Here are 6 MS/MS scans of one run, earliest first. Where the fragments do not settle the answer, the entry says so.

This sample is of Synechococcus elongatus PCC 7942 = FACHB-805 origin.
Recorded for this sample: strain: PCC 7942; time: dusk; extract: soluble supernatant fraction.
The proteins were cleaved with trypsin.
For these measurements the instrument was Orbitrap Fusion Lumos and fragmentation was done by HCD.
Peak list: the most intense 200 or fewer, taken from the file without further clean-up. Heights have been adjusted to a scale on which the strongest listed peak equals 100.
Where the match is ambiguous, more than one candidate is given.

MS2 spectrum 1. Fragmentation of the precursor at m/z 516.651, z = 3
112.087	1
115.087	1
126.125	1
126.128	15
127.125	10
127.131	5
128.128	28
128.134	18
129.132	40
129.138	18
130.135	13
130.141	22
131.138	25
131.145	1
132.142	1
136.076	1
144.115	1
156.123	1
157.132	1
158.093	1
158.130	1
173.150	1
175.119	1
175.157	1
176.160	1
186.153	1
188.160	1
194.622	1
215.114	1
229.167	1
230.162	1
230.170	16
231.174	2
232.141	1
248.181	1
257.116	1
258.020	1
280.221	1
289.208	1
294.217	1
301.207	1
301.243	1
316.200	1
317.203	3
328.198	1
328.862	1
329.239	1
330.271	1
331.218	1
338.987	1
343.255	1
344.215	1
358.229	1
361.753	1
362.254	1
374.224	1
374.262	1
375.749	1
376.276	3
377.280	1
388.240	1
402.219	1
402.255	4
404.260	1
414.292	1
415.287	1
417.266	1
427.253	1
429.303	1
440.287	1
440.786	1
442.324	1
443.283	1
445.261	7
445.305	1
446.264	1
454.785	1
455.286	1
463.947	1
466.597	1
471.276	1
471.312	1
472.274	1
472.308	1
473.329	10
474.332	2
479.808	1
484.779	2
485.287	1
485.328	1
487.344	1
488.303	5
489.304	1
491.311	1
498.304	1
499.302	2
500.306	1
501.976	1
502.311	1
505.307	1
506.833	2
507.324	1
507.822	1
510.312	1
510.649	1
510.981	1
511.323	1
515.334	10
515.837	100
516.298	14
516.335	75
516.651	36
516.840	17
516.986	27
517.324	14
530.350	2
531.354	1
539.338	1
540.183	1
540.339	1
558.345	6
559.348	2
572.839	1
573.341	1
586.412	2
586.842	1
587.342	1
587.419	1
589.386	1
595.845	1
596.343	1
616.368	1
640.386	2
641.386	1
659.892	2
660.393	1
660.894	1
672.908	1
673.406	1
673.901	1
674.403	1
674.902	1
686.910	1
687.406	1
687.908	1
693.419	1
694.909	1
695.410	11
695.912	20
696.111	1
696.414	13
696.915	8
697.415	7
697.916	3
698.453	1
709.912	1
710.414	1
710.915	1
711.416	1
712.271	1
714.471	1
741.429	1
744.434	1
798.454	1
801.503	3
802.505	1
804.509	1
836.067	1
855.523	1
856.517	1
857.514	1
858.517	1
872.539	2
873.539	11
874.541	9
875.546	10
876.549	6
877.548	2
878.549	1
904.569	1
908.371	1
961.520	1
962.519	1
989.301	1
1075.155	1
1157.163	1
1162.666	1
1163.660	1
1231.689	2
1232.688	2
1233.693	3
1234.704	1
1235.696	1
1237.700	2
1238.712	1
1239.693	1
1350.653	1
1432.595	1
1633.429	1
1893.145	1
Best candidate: [TMT6plex]-K[TMT6plex]YGTTYK[TMT6plex] (very likely)
Calculated mass: 1546.9328 Da; Bond coverage: 6 of 6; Source protein: Geranylgeranyl reductase (Synpcc7942_0385, Q31RA2); Position in protein: 374-380; Observed mass: 1546.931 Da; Order not shown by the fragments: none
Identified fragments: 126.125 -> tag reporter, 126.128 -> tag reporter, 127.125 -> tag reporter, 127.131 -> tag reporter, 128.128 -> tag reporter, 128.134 -> tag reporter, 129.132 -> tag reporter, 129.138 -> tag reporter, 130.135 -> tag reporter, 130.141 -> tag reporter, 131.138 -> tag reporter, 131.145 -> tag reporter, 132.142 -> tag reporter M+1, 136.076 -> immonium Y, 230.170 -> whole tag, 231.174 -> whole tag M+1, 294.217 -> b1++, 375.749 -> b2++, 376.276 -> y1, 377.280 -> y1 M+1, 404.260 -> b3++, 454.785 -> b4++, 455.286 -> b4++ M+1, 505.307 -> b5++, 510.649 -> precursor-H2O+++, 510.981 -> precursor-H2O+++ M+1, 511.323 -> precursor-H2O+++ M+2, 516.651 -> precursor+++, 516.986 -> precursor+++ M+1, 517.324 -> precursor+++ M+2, 539.338 -> y2, 540.339 -> y2 M+1, 586.842 -> b6++, 587.342 -> b6++ M+1, 640.386 -> y3, 641.386 -> y3 M+1, 741.429 -> y4, 798.454 -> y5, 961.520 -> y6, 962.519 -> y6 M+1

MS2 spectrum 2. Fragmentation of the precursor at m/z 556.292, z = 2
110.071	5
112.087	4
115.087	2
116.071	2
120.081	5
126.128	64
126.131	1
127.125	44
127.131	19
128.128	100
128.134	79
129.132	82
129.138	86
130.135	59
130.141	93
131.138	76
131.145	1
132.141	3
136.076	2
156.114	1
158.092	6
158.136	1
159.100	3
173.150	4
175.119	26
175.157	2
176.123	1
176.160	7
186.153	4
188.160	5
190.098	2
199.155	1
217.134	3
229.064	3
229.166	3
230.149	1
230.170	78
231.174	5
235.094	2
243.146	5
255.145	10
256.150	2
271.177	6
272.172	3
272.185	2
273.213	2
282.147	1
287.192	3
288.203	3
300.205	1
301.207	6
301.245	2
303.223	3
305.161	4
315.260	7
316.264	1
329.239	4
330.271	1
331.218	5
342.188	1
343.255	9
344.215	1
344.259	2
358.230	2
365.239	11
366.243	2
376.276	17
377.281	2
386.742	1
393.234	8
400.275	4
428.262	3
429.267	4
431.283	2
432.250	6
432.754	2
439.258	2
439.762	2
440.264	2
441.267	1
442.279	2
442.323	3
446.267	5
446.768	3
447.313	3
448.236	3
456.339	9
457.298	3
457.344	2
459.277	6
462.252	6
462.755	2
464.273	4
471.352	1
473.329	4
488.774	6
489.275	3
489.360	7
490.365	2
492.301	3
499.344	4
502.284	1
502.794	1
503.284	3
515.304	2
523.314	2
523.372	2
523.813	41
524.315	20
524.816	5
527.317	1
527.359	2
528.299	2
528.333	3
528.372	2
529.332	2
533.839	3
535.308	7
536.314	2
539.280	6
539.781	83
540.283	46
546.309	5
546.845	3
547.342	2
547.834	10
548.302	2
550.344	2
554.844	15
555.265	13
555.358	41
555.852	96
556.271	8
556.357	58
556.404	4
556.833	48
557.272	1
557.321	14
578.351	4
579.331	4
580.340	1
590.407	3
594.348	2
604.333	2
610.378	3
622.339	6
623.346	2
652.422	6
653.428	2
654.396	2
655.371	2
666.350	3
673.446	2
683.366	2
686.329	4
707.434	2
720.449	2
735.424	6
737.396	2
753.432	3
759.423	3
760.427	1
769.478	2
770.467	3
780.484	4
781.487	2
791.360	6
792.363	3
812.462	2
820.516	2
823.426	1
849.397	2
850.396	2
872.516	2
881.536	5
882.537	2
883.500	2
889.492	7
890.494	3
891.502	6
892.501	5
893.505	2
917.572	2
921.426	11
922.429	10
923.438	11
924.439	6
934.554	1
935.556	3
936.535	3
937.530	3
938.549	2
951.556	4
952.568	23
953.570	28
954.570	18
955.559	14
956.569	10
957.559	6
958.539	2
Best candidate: unidentified
Observed mass: 1110.569 Da

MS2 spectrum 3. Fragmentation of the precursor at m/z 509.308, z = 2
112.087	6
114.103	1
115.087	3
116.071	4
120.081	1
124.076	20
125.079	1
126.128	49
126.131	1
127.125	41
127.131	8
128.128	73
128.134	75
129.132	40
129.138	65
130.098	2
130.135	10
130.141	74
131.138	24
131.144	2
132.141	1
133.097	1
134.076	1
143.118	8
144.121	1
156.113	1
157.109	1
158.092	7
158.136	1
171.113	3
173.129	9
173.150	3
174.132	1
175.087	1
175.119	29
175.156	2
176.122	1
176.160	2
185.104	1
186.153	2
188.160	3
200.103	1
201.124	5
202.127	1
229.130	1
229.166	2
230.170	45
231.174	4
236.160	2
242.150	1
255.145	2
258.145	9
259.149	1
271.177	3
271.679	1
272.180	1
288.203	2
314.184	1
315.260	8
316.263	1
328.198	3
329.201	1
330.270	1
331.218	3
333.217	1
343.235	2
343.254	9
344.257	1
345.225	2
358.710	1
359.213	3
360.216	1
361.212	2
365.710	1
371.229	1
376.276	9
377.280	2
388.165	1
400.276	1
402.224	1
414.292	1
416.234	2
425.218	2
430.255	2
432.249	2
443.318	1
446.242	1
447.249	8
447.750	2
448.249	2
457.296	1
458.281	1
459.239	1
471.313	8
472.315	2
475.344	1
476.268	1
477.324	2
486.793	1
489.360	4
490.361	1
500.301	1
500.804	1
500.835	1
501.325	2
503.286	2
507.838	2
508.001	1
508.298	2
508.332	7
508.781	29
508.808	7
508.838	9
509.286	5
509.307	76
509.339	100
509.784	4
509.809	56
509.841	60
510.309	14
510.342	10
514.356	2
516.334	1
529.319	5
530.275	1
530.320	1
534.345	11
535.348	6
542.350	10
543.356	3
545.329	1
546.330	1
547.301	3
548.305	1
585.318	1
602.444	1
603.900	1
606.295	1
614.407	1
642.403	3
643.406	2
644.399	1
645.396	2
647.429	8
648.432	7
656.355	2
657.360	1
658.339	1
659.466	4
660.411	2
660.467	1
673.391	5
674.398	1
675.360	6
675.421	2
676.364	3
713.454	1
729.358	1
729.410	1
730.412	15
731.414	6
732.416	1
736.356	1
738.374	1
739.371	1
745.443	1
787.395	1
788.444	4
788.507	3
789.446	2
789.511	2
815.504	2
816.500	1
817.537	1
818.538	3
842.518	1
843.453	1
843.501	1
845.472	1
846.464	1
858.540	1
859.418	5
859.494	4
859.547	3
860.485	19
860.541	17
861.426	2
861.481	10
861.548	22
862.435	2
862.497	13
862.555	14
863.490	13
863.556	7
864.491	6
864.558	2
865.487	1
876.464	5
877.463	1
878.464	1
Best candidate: [TMT6plex]-LQAMGIR (very likely)
Calculated mass: 1016.6004 Da; Bond coverage: 6 of 6; Source protein: TPR repeat-containing protein Synpcc7942_0270 (Synpcc7942_0270, P42460); Position in protein: 396-402; Observed mass: 1016.601 Da; Order not shown by the fragments: none
Identified fragments: 112.087 -> immonium R-NH3, 126.128 -> tag reporter, 126.131 -> tag reporter, 127.125 -> tag reporter, 127.131 -> tag reporter, 128.128 -> tag reporter, 128.134 -> tag reporter, 129.132 -> tag reporter, 129.138 -> tag reporter, 130.135 -> tag reporter, 130.141 -> tag reporter, 131.138 -> tag reporter, 131.144 -> tag reporter, 132.141 -> tag reporter M+1, 157.109 -> y1-H2O, 158.092 -> y1-NH3, 175.119 -> y1, 176.122 -> y1 M+1, 230.170 -> whole tag, 231.174 -> whole tag M+1, 271.177 -> y2-NH3, 272.180 -> y2-NH3 M+1, 288.203 -> y2, 315.260 -> a1, 316.263 -> a1 M+1, 328.198 -> y3-NH3, 329.201 -> y3-NH3 M+1, 343.254 -> b1, 344.257 -> b1 M+1, 345.225 -> y3, 388.165 -> int QAMG, 443.318 -> a2, 459.239 -> y4-NH3, 471.313 -> b2, 472.315 -> b2 M+1, 476.268 -> y4, 500.301 -> precursor-H2O++, 500.804 -> precursor-H2O++ M+1, 509.307 -> precursor++, 509.809 -> precursor++ M+1, 510.309 -> precursor++ M+2, 514.356 -> a3, 530.275 -> y5-NH3, 542.350 -> b3, 543.356 -> b3 M+1, 547.301 -> y5, 548.305 -> y5 M+1, 645.396 -> a4, 658.339 -> y6-NH3, 673.391 -> b4, 674.398 -> b4 M+1, 675.360 -> y6, 676.364 -> y6 M+1, 730.412 -> b5, 731.414 -> b5 M+1, 732.416 -> b5 M+2, 815.504 -> a6, 816.500 -> a6 M+1, 843.501 -> b6

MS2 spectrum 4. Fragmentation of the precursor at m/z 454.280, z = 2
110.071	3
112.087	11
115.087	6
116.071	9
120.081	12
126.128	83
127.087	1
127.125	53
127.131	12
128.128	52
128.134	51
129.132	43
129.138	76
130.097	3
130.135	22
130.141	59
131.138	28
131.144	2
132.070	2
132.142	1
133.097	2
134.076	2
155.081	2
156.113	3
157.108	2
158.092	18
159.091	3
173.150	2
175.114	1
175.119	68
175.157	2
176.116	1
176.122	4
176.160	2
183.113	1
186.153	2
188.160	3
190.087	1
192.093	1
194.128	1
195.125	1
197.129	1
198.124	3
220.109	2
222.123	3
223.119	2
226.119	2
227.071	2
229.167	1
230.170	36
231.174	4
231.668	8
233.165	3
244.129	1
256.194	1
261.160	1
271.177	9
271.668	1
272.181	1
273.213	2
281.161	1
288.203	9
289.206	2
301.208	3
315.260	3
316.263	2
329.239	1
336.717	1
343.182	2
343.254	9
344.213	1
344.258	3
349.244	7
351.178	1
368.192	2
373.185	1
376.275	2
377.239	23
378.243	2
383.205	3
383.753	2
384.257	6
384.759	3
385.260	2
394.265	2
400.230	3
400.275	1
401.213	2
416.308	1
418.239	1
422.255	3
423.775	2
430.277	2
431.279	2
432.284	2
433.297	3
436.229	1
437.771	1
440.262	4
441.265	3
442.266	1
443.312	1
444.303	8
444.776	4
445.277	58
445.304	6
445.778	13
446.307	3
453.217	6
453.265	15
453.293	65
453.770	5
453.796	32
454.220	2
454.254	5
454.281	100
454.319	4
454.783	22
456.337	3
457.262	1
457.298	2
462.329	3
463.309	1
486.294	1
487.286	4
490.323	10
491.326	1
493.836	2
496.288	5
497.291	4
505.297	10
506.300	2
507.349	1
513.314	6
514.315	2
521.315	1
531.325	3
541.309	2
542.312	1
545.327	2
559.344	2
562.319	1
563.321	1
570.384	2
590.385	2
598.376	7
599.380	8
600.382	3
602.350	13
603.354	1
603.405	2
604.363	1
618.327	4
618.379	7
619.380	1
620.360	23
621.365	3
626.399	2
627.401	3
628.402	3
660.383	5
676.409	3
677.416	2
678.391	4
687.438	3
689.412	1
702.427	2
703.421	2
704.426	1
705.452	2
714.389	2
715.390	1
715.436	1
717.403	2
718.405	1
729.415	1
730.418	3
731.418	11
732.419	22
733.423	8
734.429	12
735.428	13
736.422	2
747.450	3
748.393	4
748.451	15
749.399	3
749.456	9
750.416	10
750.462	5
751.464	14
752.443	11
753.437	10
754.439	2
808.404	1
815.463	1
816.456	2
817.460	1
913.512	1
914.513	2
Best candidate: none found
Observed mass: 906.545 Da

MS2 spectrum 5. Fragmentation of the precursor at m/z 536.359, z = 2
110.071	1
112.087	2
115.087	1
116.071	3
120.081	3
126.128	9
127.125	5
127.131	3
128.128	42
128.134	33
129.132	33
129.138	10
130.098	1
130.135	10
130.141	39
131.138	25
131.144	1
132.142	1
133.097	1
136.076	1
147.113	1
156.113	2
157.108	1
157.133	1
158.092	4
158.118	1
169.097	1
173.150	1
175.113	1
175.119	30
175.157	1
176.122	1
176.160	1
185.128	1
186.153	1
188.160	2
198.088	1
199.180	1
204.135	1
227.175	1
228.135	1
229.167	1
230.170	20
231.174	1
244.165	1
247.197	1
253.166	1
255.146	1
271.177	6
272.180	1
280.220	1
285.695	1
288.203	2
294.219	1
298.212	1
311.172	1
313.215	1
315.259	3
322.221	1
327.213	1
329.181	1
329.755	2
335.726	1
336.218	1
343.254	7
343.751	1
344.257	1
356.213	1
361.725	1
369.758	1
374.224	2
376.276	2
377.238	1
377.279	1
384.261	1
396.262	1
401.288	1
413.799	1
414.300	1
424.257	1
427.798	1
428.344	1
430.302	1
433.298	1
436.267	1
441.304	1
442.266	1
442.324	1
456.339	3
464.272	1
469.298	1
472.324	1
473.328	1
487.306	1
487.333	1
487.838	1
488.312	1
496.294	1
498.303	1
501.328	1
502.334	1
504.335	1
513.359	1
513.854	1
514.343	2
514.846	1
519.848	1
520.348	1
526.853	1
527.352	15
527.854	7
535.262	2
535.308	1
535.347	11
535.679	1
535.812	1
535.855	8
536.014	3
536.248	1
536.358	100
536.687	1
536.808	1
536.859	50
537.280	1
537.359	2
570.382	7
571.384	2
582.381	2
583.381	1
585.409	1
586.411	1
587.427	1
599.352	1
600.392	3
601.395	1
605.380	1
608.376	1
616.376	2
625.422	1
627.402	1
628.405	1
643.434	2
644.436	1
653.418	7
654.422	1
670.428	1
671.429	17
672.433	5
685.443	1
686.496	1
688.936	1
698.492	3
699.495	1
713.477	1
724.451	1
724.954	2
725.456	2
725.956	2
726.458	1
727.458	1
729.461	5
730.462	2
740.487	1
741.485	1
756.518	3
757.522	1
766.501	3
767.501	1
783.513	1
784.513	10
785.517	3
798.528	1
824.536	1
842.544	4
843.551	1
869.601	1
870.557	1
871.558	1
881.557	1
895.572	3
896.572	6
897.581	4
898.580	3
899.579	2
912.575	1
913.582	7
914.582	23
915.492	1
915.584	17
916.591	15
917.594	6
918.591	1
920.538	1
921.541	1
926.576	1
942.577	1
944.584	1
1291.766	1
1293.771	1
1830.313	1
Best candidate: [TMT6plex]-LLNTLIR (very likely)
Calculated mass: 1070.7015 Da; Bond coverage: 6 of 6; Source protein: UvrABC system protein A (uvrA, Q31PZ0); Position in protein: 585-591; Observed mass: 1070.703 Da; Order not shown by the fragments: none
Identified fragments: 112.087 -> immonium R-NH3, 126.128 -> tag reporter, 127.125 -> tag reporter, 127.131 -> tag reporter, 128.128 -> tag reporter, 128.134 -> tag reporter, 129.132 -> tag reporter, 129.138 -> tag reporter, 130.135 -> tag reporter, 130.141 -> tag reporter, 131.138 -> tag reporter, 131.144 -> tag reporter, 132.142 -> tag reporter M+1, 157.108 -> y1-H2O, 158.092 -> y1-NH3, 175.119 -> y1, 176.122 -> y1 M+1, 199.180 -> int LI-CO, 227.175 -> int LI, 228.135 -> int LN, 230.170 -> whole tag, 231.174 -> whole tag M+1, 271.177 -> y2-NH3, 272.180 -> y2-NH3 M+1, 288.203 -> y2, 311.172 -> int LNT-H2O, 315.259 -> a1, 329.181 -> int LNT, 343.254 -> b1, 344.257 -> b1 M+1, 384.261 -> y3-NH3, 401.288 -> y3, 428.344 -> a2, 442.266 -> int LNTL, 456.339 -> b2, 502.334 -> y4, 527.352 -> precursor-H2O++, 527.854 -> precursor-H2O++ M+1, 536.358 -> precursor++, 536.859 -> precursor++ M+1, 537.359 -> precursor++ M+2, 570.382 -> b3, 571.384 -> b3 M+1, 599.352 -> y5-NH3, 616.376 -> y5, 643.434 -> a4, 644.436 -> a4 M+1, 653.418 -> b4-H2O, 654.422 -> b4-H2O M+1, 671.429 -> b4, 672.433 -> b4 M+1, 729.461 -> y6, 730.462 -> y6 M+1, 756.518 -> a5, 757.522 -> a5 M+1, 766.501 -> b5-H2O, 767.501 -> b5-H2O M+1, 784.513 -> b5, 785.517 -> b5 M+1

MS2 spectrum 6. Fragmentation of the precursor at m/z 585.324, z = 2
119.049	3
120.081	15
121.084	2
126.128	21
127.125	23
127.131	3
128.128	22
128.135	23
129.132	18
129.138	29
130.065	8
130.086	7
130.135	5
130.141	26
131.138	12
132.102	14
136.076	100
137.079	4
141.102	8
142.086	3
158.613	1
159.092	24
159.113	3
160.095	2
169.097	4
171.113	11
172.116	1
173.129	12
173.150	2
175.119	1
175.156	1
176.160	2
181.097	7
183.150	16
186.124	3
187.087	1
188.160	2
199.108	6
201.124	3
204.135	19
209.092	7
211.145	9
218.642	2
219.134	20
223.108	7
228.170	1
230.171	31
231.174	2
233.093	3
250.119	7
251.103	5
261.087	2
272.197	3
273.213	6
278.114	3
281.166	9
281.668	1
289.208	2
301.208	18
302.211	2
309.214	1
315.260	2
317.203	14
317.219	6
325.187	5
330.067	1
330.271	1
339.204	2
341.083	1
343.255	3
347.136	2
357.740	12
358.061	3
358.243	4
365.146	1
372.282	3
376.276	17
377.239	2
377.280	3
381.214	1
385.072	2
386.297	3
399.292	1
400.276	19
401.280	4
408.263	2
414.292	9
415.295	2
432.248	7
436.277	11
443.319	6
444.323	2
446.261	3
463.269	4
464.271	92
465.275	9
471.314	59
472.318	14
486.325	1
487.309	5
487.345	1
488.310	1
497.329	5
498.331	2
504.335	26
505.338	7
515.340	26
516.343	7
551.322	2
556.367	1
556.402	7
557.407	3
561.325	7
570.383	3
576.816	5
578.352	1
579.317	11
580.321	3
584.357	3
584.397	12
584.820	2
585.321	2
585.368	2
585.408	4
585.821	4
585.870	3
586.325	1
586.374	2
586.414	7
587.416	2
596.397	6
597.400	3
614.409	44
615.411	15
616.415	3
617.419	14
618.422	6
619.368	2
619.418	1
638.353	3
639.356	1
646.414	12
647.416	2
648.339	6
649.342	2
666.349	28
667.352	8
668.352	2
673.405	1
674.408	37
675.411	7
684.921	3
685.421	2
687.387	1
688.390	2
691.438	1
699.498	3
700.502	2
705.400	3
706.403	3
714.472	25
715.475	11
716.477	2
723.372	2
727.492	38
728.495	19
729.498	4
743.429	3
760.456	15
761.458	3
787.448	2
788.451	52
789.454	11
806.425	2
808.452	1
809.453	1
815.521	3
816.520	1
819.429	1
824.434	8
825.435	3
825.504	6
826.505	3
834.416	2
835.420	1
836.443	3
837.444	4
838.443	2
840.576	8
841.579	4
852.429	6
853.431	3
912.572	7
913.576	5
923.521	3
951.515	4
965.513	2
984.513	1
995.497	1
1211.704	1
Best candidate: [TMT6plex]-SFPLNYSI (very likely)
Calculated mass: 1168.6331 Da; Bond coverage: 7 of 7; Source protein: Sulfate/thiosulfate import ATP-binding protein CysA (cysA, P14788); Position in protein: 337-344; Observed mass: 1168.633 Da; Order not shown by the fragments: none
Identified fragments: 120.081 -> immonium F, 121.084 -> immonium F M+1, 126.128 -> tag reporter, 127.125 -> tag reporter, 127.131 -> tag reporter, 128.128 -> tag reporter, 128.135 -> tag reporter, 129.132 -> tag reporter, 129.138 -> tag reporter, 130.135 -> tag reporter, 130.141 -> tag reporter, 131.138 -> tag reporter, 132.102 -> y1, 136.076 -> immonium Y, 137.079 -> immonium Y M+1, 201.124 -> y2-H2O, 219.134 -> y2, 230.171 -> whole tag, 231.174 -> whole tag M+1, 289.208 -> a1, 317.203 -> b1, 325.187 -> int PLN, 347.136 -> int NYS-H2O, 365.146 -> int NYS, 436.277 -> a2, 446.261 -> b2-H2O, 464.271 -> b2, 465.275 -> b2 M+1, 561.325 -> b3, 576.816 -> precursor-NH3++, 585.321 -> precursor++, 646.414 -> a4, 647.416 -> a4 M+1, 674.408 -> b4, 675.411 -> b4 M+1, 760.456 -> a5, 761.458 -> a5 M+1, 788.451 -> b5, 789.454 -> b5 M+1, 923.521 -> a6, 951.515 -> b6